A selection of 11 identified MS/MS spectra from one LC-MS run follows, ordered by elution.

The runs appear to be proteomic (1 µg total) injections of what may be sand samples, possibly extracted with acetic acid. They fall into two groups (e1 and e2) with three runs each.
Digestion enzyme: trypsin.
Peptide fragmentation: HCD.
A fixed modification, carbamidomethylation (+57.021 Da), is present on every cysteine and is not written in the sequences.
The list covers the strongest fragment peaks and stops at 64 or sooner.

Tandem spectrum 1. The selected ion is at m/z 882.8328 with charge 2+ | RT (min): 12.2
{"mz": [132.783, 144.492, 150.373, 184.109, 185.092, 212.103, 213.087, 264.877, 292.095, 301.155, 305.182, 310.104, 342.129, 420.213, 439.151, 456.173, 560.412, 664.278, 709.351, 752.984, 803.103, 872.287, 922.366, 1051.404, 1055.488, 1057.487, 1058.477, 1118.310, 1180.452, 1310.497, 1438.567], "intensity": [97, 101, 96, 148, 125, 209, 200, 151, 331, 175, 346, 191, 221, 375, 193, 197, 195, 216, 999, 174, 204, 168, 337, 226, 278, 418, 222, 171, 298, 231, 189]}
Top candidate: NPDEEEEEEEDDGTK
Match confidence: very strong, 99%
Mods: none; Backbone bonds with an ion: 8 of 14; Residues whose order the peaks leave open: N1-P2, D3-E4, E10-D11, G13-K15
Fragment assignments:
m/z 420.213: y4
m/z 305.182: y3
m/z 922.366: y8
m/z 1180.452: y10
m/z 1051.404: y9
m/z 342.129: internal PDE
m/z 664.278: y6
m/z 212.103: b2
m/z 456.173: b4
m/z 439.151: b4-17
m/z 310.104: b3-17
m/z 184.109: a2

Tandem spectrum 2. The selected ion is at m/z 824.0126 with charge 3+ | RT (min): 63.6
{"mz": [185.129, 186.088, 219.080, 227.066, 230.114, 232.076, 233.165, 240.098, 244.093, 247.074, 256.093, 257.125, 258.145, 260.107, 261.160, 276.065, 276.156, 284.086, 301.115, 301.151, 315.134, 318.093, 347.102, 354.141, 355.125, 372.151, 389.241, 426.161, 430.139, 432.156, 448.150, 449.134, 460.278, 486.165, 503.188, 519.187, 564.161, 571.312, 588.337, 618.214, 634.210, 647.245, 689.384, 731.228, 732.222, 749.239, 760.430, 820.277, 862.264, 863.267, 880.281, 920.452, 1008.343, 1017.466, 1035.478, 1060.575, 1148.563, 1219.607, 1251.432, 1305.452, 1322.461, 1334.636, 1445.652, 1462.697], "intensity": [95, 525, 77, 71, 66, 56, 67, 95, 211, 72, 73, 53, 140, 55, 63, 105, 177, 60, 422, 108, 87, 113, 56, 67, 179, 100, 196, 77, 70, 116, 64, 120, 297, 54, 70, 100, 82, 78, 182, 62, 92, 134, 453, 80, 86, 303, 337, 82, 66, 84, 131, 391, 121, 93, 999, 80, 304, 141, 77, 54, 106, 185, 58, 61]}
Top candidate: NADMSDDMQQDAIDCATQALEK
Match confidence: very strong, 99%
Mods: only the fixed ones; Backbone bonds with an ion: 19 of 21; Residues whose order the peaks leave open: N1-A2, E21-K22
Fragment assignments:
m/z 1035.478: y9
m/z 186.088: b2
m/z 689.384: y6
m/z 301.115: b3
m/z 920.452: y8
m/z 760.430: y7
m/z 1148.563: y10
m/z 749.239: b7
m/z 460.278: y4
m/z 244.093: internal QD
m/z 389.241: y3
m/z 1334.636: y12
m/z 588.337: y5
m/z 276.156: y2
m/z 1219.607: y11
m/z 258.145: y2-18
m/z 880.281: b8
m/z 1008.343: b9
m/z 449.134: internal DMSD
m/z 432.156: b4
m/z 318.093: internal SDD
m/z 301.151: internal ATQ
m/z 1322.461: b12
m/z 276.065: internal DC
m/z 519.187: b5
m/z 372.151: internal QQD
m/z 185.129: internal AI
m/z 1017.466: y9-18
m/z 634.210: b6
m/z 732.222: b7-17
m/z 731.228: b7-18
m/z 571.312: y5-17
m/z 219.080: internal MS
m/z 1251.432: b11
m/z 247.074: internal DM
m/z 230.114: internal TQ
m/z 862.264: b8-18
m/z 448.150: internal DCAT
m/z 1462.697: y13
m/z 284.086: b3-17
m/z 1445.652: y13-17
m/z 347.102: internal DCA
m/z 232.076: internal CA
m/z 260.107: internal MQ
m/z 1305.452: b12-17
m/z 257.125: internal QQ

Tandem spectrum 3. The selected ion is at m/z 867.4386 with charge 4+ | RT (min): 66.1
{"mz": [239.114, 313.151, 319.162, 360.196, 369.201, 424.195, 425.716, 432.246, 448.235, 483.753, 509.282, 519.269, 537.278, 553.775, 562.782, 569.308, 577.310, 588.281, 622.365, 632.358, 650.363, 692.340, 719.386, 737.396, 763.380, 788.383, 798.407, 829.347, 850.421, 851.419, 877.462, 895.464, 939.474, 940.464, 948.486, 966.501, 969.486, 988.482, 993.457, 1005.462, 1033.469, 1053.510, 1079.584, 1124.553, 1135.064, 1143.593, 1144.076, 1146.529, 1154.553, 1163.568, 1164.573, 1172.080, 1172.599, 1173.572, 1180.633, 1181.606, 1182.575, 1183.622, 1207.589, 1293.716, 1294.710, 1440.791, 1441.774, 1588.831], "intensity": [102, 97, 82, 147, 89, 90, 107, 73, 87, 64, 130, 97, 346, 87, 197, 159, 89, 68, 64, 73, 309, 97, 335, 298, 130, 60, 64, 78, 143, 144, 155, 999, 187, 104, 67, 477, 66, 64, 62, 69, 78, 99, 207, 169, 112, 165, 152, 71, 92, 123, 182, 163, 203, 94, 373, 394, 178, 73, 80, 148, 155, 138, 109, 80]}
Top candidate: HTGAGILSMANAGPNTNGSQFFITLAPTQHLDGK
Match confidence: very strong, 99%
Mods: none; Backbone bonds with an ion: 18 of 33; Residues whose order the peaks leave open: H1-T2, G3-G5, M9-A10, G13-F21, T28-Q29, D32-K34
Fragment assignments:
m/z 895.464: y8
m/z 966.501: y9
m/z 1180.633: y11
m/z 537.278: b6
m/z 719.386: b8-18
m/z 650.363: b7
m/z 737.396: b8
m/z 1079.584: y10
m/z 562.782: b12(2+)
m/z 939.474: b10
m/z 1124.553: b12
m/z 1172.080: y22(2+)
m/z 569.308: y5
m/z 1294.710: y12 iso1
m/z 877.462: y8-18
m/z 1293.716: y12
m/z 360.196: b8-18(2+)
m/z 851.419: b9-18 iso1
m/z 850.421: b9-18
m/z 1440.791: y13
m/z 509.282: a6
m/z 1163.568: b13-18
m/z 425.716: b9-18(2+)
m/z 239.114: b2
m/z 1053.510: b11
m/z 692.340: internal PTQHLD
m/z 313.151: internal PNT
m/z 519.269: b6-18
m/z 424.195: b5
m/z 369.201: b8(2+)
m/z 577.310: internal PTQHL
m/z 553.775: b12-18(2+)
m/z 448.235: y8(2+)
m/z 319.162: y3
m/z 632.358: b7-18
m/z 432.246: y4
m/z 1005.462: b21-17(2+)
m/z 948.486: y9-18
m/z 483.753: y9(2+)
m/z 622.365: a7
m/z 798.407: y7

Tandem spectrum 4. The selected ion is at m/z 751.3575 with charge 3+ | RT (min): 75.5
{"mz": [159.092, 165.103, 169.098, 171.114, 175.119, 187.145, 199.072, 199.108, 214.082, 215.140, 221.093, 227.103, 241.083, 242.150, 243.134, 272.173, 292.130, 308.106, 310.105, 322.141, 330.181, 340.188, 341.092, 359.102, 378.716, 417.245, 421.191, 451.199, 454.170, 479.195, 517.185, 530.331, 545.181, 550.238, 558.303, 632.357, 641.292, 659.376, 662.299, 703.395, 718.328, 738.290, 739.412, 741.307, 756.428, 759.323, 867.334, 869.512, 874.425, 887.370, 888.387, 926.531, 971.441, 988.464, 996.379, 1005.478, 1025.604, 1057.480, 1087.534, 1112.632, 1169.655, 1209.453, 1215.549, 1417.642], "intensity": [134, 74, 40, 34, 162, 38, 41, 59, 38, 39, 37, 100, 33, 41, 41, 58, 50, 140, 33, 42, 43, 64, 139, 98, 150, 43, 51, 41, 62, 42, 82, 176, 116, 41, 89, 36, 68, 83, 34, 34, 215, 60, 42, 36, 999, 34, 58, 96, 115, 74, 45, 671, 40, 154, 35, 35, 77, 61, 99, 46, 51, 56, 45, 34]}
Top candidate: FCLEGMEESGSVGLPELLER
Match confidence: very strong, 99%
Mods: only the fixed ones; Backbone bonds with an ion: 16 of 19; Residues whose order the peaks leave open: F1-C2, G5-M6, L18-E19
Fragment assignments:
m/z 756.428: y6
m/z 926.531: y8
m/z 530.331: y4
m/z 175.119: y1
m/z 378.716: y6(2+)
m/z 308.106: b2
m/z 227.103: internal PE
m/z 869.512: y7
m/z 659.376: y5
m/z 1025.604: y9
m/z 340.188: internal LPE
m/z 738.290: b6
m/z 199.108: internal PE-28
m/z 867.334: b7
m/z 1209.453: b11-18
m/z 421.191: b3
m/z 1169.655: y11
m/z 1112.632: y10
m/z 417.245: y3
m/z 243.134: internal LE
m/z 550.238: b4
m/z 215.140: internal LE-28
m/z 996.379: b8
m/z 171.114: internal GL
Probably mixed in: QFGYLILTTSAGIMDHEEAR (3+), giving y7 887.370, y9 1057.480, y11 1215.549, y13 1417.642

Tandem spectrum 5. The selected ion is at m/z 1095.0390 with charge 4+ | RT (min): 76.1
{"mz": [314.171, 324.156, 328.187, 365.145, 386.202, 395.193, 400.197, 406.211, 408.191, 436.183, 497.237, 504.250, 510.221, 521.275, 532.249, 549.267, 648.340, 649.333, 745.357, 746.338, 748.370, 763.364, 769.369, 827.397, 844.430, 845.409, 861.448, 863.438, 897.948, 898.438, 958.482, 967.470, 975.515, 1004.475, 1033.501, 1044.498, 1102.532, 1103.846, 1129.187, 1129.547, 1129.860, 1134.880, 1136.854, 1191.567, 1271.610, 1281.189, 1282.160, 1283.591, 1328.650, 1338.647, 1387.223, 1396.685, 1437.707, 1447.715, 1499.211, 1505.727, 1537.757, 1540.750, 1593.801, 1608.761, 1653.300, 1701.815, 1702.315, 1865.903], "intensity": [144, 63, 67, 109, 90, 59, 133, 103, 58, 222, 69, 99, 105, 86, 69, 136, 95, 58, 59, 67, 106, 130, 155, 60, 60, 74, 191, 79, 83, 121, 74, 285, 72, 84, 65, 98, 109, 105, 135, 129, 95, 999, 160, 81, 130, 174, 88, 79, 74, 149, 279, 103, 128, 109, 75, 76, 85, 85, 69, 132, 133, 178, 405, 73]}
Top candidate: YSNALVDVLPPEADSSIQMLRPDEKPDISYGDIGGLDMQK
Match confidence: strong, 90%
Mods: none; Backbone bonds with an ion: 16 of 39; Residues whose order the peaks leave open: Y1-N3, V8-L9, P11-L20, R21-D23, E24-K25, P26-D27, S29-Y30, G31-D32, G34-D37, M38-K40
Fragment assignments:
m/z 1134.880: y31(3+)
m/z 1702.315: y31(2+) iso1
m/z 436.183: b4
m/z 861.448: y8
m/z 1701.815: y31(2+)
m/z 314.171: internal VDV
m/z 549.267: b5
m/z 1653.300: y30(2+)
m/z 1608.761: y15
m/z 763.364: b7
m/z 365.145: b3
m/z 1102.532: y30(3+)
m/z 748.370: y7
m/z 510.221: internal PPEAD
m/z 406.211: y3
m/z 1396.685: y13
m/z 648.340: b6
m/z 386.202: internal SNAL
m/z 521.275: a5
m/z 1283.591: y12
m/z 958.482: b9-17
m/z 845.409: b8-17
m/z 1865.903: y17
m/z 975.515: b9
m/z 532.249: b5-17
m/z 328.187: internal LVD
m/z 746.338: b7-17
m/z 1033.501: y10
m/z 324.156: internal PPE
m/z 844.430: b8-18
m/z 745.357: y20(3+)
m/z 395.193: internal PPEA
m/z 408.191: a4

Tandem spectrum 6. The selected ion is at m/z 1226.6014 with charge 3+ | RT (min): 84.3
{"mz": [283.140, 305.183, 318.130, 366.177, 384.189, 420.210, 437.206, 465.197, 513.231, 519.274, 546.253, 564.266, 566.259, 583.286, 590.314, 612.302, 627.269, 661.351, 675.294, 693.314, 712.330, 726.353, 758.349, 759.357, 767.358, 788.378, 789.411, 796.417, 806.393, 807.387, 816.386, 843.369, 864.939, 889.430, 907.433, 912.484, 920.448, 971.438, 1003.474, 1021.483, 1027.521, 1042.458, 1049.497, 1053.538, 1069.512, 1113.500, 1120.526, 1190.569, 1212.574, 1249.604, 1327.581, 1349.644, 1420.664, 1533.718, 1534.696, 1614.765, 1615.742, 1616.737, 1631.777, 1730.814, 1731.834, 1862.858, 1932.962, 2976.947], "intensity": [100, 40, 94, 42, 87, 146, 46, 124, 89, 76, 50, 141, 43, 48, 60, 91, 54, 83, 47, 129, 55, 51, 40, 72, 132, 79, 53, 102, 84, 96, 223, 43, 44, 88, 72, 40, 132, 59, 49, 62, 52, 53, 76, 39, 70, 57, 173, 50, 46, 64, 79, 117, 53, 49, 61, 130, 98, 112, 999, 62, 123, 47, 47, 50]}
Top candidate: TTDFVELTNPATNEVIAMVPNATQAEMQAAVDSAK
Match confidence: very strong, 99%
Mods: none; Backbone bonds with an ion: 22 of 34; Residues whose order the peaks leave open: T1-D3, P10-E14, V15-M18, T23-Q24, S33-K35
Fragment assignments:
m/z 1631.777: y16
m/z 816.386: y16(2+)
m/z 1120.526: y11
m/z 420.210: y4
m/z 564.266: b5
m/z 920.448: y9
m/z 1614.765: b15-18
m/z 693.314: b6
m/z 465.197: b4
m/z 1349.644: y13
m/z 1616.737: b15-17 iso1
m/z 283.140: internal NPA
m/z 1615.742: b15-17
m/z 807.387: y16-18(2+)
m/z 318.130: b3
m/z 612.302: internal PATNEV
m/z 513.231: internal PATNE
m/z 889.430: b8-18
m/z 384.189: internal TNPA
m/z 806.393: b7
m/z 661.351: y7
m/z 788.378: b7-18
m/z 519.274: y5
m/z 1049.497: y10
m/z 907.433: b8
m/z 759.357: y15-17(2+)
m/z 1021.483: b9
m/z 1730.814: y17
m/z 1534.696: y15
m/z 590.314: y6
m/z 1420.664: y14
m/z 789.411: y8
m/z 546.253: b5-18
m/z 1533.718: b14
m/z 1003.474: b9-18
m/z 583.286: internal PNATQA
m/z 675.294: b6-18
m/z 437.206: a4
m/z 305.183: y3

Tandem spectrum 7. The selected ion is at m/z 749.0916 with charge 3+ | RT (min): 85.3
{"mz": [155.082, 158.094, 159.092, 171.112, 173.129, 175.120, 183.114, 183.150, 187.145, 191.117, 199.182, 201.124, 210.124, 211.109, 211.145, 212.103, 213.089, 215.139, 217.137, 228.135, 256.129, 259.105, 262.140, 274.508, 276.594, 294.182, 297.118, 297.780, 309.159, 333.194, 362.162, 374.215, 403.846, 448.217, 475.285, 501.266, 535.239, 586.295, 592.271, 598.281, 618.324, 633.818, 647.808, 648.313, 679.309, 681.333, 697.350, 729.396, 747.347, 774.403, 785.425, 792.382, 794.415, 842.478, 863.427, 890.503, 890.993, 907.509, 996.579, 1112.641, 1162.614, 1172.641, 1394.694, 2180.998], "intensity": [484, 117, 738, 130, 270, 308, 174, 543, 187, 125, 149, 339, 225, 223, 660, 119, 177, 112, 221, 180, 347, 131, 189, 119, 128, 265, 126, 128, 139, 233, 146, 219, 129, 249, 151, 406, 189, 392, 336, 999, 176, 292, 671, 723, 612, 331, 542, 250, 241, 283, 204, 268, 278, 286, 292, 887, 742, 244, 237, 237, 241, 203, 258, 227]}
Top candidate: GPTPLPLIGNLHQLIYNAWK
Match confidence: strong, 90%
Mods: none; Backbone bonds with an ion: 9 of 19; Residues whose order the peaks leave open: G1-P2, P4-L5, P6-L7, I8-L11, H12-Q13, Y16-A18, W19-K20
Fragment assignments:
m/z 890.503: y15(2+)
m/z 159.092: imm W
m/z 155.082: b2
m/z 256.129: b3
m/z 681.333: y5
m/z 794.415: y6
m/z 907.509: y7
m/z 333.194: y2
m/z 785.425: y13(2+)
m/z 1172.641: y9
m/z 228.135: a3

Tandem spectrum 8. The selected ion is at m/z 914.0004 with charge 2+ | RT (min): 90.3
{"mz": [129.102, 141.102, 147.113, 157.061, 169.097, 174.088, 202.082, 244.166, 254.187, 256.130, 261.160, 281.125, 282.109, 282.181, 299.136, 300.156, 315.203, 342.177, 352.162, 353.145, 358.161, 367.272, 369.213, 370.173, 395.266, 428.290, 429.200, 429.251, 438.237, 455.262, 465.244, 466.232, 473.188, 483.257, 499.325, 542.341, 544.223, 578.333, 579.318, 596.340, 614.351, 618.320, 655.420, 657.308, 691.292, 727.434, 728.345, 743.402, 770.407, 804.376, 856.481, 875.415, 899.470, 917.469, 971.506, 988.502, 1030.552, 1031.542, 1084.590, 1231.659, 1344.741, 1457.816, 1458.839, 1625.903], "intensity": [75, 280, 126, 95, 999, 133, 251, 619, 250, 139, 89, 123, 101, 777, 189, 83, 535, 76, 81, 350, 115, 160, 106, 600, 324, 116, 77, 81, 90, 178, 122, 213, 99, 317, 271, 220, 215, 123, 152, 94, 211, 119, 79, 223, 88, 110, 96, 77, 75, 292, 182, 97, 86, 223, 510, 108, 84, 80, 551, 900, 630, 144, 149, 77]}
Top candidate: NSPAILFIDEIDAIAPK
Match confidence: very strong, 99%
Mods: none; Backbone bonds with an ion: 13 of 16; Residues whose order the peaks leave open: N1-S2, I8-E10
Fragment assignments:
m/z 169.097: internal PA
m/z 1231.659: y11
m/z 282.181: internal PAI
m/z 1344.741: y12
m/z 244.166: y2
m/z 370.173: b4
m/z 1084.590: y10
m/z 315.203: y3
m/z 353.145: b4-17
m/z 395.266: internal PAIL
m/z 483.257: b5
m/z 141.102: internal PA-28
m/z 499.325: y5
m/z 202.082: b2
m/z 466.232: b5-17
m/z 614.351: y6
m/z 299.136: b3
m/z 455.262: a5
m/z 579.318: b6-17
m/z 1457.816: y13
m/z 256.130: internal SPA
m/z 174.088: a2
m/z 147.113: y1
m/z 281.125: b3-18
m/z 578.333: b6-18
m/z 465.244: b5-18
m/z 428.290: y4
m/z 358.161: internal IDE
m/z 727.434: y7
m/z 369.213: internal SPAI
m/z 282.109: b3-17
m/z 473.188: internal DEID
m/z 596.340: b6
m/z 261.160: internal LF
m/z 300.156: internal IDA
m/z 352.162: b4-18
m/z 655.420: internal PAILFI
m/z 429.200: internal EIDA
m/z 1625.903: y15
m/z 743.402: b7
m/z 342.177: a4
m/z 129.102: y1-18

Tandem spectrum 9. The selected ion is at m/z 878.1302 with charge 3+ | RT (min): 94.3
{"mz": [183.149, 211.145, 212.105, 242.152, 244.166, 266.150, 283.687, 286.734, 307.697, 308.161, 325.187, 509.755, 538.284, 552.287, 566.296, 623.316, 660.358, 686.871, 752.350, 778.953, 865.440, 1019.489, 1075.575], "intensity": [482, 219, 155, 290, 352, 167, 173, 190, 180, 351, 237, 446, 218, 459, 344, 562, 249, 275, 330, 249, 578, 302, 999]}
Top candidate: NPIGELEHQLLQANPILEAFGNSK
Match confidence: strong, 90%
Mods: none; Backbone bonds with an ion: 10 of 23; Residues whose order the peaks leave open: N1-P2, G4-Q9, L11-Q12, A13-N14, P15-I16, F20-K24
Fragment assignments:
m/z 1075.575: y10
m/z 865.440: y8
m/z 623.316: y6
m/z 183.149: internal PI-28
m/z 552.287: y5
m/z 509.755: b9(2+)
m/z 308.161: b3-17
m/z 566.296: b10(2+)
m/z 752.350: y7
m/z 242.152: internal QL
m/z 686.871: b12(2+)
m/z 325.187: b3
m/z 211.145: internal PI
m/z 538.284: y10(2+)
m/z 212.105: b2

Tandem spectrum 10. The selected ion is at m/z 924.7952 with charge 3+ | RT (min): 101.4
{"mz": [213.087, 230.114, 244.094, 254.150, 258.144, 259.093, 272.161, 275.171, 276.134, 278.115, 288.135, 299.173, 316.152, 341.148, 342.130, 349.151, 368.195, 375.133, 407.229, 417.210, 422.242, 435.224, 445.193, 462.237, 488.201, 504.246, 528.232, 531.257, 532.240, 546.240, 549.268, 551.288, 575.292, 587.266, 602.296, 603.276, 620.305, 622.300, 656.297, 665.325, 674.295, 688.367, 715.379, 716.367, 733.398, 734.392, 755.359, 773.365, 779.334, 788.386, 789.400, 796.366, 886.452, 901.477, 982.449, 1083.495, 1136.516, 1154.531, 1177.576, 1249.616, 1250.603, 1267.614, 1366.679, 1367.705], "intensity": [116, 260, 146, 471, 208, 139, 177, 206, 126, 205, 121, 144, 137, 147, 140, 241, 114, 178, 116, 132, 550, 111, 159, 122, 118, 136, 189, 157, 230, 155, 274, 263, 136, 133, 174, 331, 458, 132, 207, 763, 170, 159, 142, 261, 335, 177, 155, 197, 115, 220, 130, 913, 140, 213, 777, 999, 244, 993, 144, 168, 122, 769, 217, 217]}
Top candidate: ASLYNAISVEETQVLATWMNEFQK
Match confidence: very strong, 99%
Mods: none; Backbone bonds with an ion: 16 of 23; Residues whose order the peaks leave open: A1-L3, S8-E11, T12-Q13, Q23-K24
Fragment assignments:
m/z 1083.495: y8
m/z 1154.531: y9
m/z 796.366: y6
m/z 982.449: y7
m/z 1267.614: y10
m/z 665.325: y5
m/z 422.242: y3
m/z 254.150: b3-18
m/z 620.305: b6
m/z 733.398: b7
m/z 603.276: b6-17
m/z 549.268: b5
m/z 551.288: y4
m/z 716.367: b7-17
m/z 230.114: internal TQ
m/z 1136.516: y9-18
m/z 349.151: internal YNA
m/z 532.240: b5-17
m/z 1366.679: y11
m/z 901.477: b9-18
m/z 258.144: y2-17
m/z 275.171: y2
m/z 278.115: internal YN
m/z 375.133: internal MNE
m/z 272.161: b3
m/z 602.296: b6-18
m/z 1249.616: y10-18
m/z 445.193: internal SVEE
m/z 531.257: b5-18
m/z 244.094: internal NE
m/z 1177.576: b11
m/z 299.173: internal NAI
m/z 715.379: b7-18
m/z 259.093: internal EE
m/z 316.152: internal SVE
m/z 417.210: b4-18
m/z 789.400: y13-18(2+)
m/z 276.134: internal FQ
m/z 1250.603: y10-17
m/z 462.237: internal LYNA
m/z 288.135: internal TW
m/z 488.201: internal EETQ
m/z 407.229: a4
m/z 779.334: y6-17
m/z 435.224: b4

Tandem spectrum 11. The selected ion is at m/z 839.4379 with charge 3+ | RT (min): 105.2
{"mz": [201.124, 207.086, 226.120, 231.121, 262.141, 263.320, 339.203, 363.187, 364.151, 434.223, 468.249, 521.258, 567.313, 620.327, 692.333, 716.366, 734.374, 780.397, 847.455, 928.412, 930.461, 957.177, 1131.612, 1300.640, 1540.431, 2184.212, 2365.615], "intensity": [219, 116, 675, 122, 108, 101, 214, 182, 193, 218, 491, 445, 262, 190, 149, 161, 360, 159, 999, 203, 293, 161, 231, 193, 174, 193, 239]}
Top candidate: GVPQIEVTFDIDANGILNVSATDK
Match confidence: strong, 90%
Mods: none; Backbone bonds with an ion: 8 of 23; Residues whose order the peaks leave open: G1-A13, N14-I16, D23-K24
Fragment assignments:
m/z 847.455: y8
m/z 226.120: internal PQ
m/z 468.249: internal PQIE
m/z 521.258: y5
m/z 734.374: y7
m/z 567.313: internal PQIEV
m/z 1131.612: y11
m/z 201.124: internal VT
m/z 434.223: y4
m/z 339.203: internal PQI
m/z 364.151: internal TFD
m/z 1300.640: y13-17
m/z 620.327: y6
m/z 363.187: y3
m/z 716.366: y7-18
m/z 262.141: y2